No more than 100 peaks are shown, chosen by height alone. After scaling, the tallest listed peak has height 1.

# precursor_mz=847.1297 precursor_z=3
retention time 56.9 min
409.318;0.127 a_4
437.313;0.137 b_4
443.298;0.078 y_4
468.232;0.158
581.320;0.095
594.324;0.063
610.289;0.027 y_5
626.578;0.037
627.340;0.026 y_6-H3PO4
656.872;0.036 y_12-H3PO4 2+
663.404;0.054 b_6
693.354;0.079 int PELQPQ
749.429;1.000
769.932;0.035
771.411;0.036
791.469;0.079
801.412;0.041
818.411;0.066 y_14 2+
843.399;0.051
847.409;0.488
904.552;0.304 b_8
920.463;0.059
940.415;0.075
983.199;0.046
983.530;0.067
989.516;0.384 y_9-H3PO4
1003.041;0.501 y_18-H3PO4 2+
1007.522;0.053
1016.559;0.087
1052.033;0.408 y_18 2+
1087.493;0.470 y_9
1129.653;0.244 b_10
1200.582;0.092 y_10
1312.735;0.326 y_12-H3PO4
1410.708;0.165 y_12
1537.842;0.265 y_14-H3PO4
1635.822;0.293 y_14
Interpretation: LPLLPELQPQPLLPQHDS(+79.97)PAKK, probability 0.90
Modifications: phosphorylation on S18
Formula: C114H188N29O34P
Explained intensity: 62%
Cleavages seen: 8 of 21
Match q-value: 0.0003
From protein: Pantothenate kinase 1 (PANK1, Q8TE04)
Location: 198-219
Observed mass: 2538.367 Da
Residues the ladder does not order: L1-L4, P5-E6, L7-Q8, P9-Q10, P11-L12, P14-D17, P19-K22

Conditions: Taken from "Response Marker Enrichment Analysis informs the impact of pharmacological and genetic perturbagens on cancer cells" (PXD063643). Species sampled: Homo sapiens. Experimental condition: strain: P31/FUJ; material: acute myeloid leukaemia cell line cells; health: acute myeloid leukaemia; treatment: cytarabine; dose: 2 µM; time: 24 h; extract: phosphopeptide enrichment (TiO2). Enzyme: trypsin. Note that the instrument was Q Exactive.